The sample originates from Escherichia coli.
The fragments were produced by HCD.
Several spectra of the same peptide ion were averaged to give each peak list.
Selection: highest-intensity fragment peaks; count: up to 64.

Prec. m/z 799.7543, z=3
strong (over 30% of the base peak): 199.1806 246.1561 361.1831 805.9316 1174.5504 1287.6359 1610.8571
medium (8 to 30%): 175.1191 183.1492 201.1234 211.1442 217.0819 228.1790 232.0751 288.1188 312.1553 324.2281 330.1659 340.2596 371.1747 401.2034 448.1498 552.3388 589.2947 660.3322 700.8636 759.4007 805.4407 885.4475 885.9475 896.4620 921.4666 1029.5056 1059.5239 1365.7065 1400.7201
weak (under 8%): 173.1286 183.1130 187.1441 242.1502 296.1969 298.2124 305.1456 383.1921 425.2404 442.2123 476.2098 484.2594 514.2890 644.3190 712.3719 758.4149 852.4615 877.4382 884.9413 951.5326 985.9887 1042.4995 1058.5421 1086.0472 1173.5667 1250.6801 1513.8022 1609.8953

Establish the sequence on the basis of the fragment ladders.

Converting the precursor at m/z 799.7543 (3+) to neutral mass gives 2396.241 Da.

From the C-terminus, the y series, with water plus one proton (19.018) as its origin:
y1 175.1191: +156.1013 = R
y2 246.1561: +71.0370 = A
y3 361.1831: +115.0270 = maybe D
y4 476.2098: +115.0267 = D
y5 589.2947: +113.0849 = L/I
y6 660.3322: +71.0375 = A
y7 759.4007: +99.0685 = V
y8 896.4620: +137.0613 = H
y9 1059.5239: +163.0619 = Y
y10 1174.5504: +115.0265 = D
y11 1287.6359: +113.0855 = L/I
y12 1400.7201: +113.0842 = L/I
y13 1513.8022: +113.0821 = L/I
y14 1610.8571: +97.0549 = P
Difference between MH+ and the last y ion: 786.39 = a gap (residues unknown)

Partial sequence: (786.39 Da)PLLLDYHVALD(115.0270 Da)AR. L = Leu or Ile.

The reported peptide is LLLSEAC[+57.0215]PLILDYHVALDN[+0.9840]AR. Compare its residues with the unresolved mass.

The gap of 786.39 is LLLSEAC[+57.0215], calculated 786.395.
The gap of 115.0270 is N[+0.9840], calculated 115.027.
Peptide mass: 2396.241 Da (calculated).

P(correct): 99%
Peak labels:
173.1286	int(LS-CO)
175.1191	y1
183.1130	int(LS-H2O)
183.1492	int(PL-CO)
199.1806	a2
201.1234	int(LS)
211.1442	int(PL)
217.0819	int(SE)
232.0751	int(AC[+57.0215])
246.1561	y2
288.1188	int(SEA)
312.1553	int(LSE-H2O)
324.2281	int(PLI)
330.1659	int(LSE)
340.2596	b3
361.1831	y3
371.1747	int(C[+57.0215]PL)
401.2034	int(LSEA)
442.2123	int(AC[+57.0215]PL)
448.1498	int(SEAC[+57.0215])
476.2098	y4
484.2594	int(C[+57.0215]PLI)
552.3388	int(PLILD)
589.2947	y5
644.3190	y11^2
660.3322	y6
700.8636	y12^2
759.4007	y7
805.9316	y14^2
877.4382	y15-NH3^2
885.9475	y15^2
896.4620	y8
921.4666	y16^2
985.9887	y17^2
1029.5056	y18^2
1042.4995	y9-NH3
1059.5239	y9
1086.0472	y19^2
1174.5504	y10
1287.6359	y11
1400.7201	y12
1513.8022	y13
1610.8571	y14